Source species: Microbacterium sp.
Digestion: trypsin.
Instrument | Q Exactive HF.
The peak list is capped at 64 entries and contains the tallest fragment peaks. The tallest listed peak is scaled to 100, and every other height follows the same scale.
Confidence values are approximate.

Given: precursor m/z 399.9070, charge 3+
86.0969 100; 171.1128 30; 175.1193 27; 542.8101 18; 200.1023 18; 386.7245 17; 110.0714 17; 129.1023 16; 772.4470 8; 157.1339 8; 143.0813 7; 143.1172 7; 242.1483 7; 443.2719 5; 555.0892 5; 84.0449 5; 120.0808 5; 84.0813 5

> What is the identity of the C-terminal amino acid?
That is arginine (R).

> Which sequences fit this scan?
LGAAIAATTPRR
Conf.: 0.99
Could also be: -

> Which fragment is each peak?
86.0969 → imm(L/I)
143.0813 → internal-AA
143.1172 → a2
171.1128 → b2
175.1193 → y1
200.1023 → internal-GAA
242.1483 → b3
386.7245 → y7 2+
443.2719 → y8 2+
542.8101 → y11 2+
772.4470 → y7

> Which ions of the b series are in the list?
b2 and b3.